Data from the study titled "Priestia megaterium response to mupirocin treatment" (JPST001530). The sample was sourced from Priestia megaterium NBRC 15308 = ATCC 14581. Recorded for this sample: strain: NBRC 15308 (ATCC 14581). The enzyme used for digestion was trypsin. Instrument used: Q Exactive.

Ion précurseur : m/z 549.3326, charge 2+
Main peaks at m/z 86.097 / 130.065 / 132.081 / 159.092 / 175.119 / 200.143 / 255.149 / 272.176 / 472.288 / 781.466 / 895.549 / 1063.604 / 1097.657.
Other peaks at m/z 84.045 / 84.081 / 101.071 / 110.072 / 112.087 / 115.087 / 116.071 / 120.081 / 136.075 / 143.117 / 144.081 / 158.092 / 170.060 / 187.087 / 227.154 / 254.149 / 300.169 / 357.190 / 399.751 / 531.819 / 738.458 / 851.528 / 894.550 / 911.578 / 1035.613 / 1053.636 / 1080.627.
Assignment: WLGIRPTVR
Certainty: almost certain
Alternatives: nothing close
Precursor error: +0.1 ppm | Backbone bonds with an ion: 5 of 8 | Protein match: Large ribosomal subunit protein uL2 (rplB, A0A0B6AN09) | Residues: 213-221 | Protein's organism: Priestia megaterium | Order taken from the database: I4-R5, P6-V8
Interpreted peaks: 86.097: imm L/I; 112.087: imm R-NH3; 158.092: y1-NH3; 159.092: imm W; 175.119: y1; 272.176: a2; 300.169: b2; 357.190: b3; 399.751: y7++; 472.288: y4; 781.466: y7-NH3; 894.550: y8-NH3; 911.578: y8; 1097.657: precursor